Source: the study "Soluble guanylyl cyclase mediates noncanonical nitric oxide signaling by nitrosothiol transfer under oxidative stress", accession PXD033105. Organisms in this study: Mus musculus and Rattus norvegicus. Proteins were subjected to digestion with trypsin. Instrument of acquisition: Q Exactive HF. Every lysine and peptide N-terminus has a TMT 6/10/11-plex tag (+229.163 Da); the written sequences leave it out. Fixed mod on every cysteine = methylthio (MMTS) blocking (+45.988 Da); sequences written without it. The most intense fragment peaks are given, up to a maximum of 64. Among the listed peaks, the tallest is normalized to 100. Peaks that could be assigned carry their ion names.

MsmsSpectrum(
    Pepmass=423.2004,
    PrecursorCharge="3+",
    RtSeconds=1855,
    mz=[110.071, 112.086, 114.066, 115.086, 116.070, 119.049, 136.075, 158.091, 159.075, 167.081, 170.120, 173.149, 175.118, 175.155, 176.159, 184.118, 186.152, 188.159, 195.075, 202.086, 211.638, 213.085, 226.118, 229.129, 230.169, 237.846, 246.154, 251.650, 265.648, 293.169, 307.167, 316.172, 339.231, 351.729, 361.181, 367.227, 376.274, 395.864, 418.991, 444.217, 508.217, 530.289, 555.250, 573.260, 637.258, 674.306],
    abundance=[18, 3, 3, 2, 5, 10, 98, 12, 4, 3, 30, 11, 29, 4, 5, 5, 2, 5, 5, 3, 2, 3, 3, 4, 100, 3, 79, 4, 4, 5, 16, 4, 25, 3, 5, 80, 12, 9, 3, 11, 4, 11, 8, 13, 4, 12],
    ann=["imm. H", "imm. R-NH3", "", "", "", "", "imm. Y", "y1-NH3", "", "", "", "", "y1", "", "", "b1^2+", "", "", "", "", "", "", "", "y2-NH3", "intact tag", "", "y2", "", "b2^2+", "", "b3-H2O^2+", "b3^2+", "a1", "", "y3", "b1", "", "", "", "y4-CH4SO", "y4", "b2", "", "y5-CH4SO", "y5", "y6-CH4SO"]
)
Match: HYTEM[Oxidation]DAR (secure)
PTMs: oxidation on M5 | Formula: C50[13C]4H83N14[15N]O18S | Error: -5.7 ppm | Backbone bonds with an ion: 7 of 7 | Precursor neutral mass: 1266.579 Da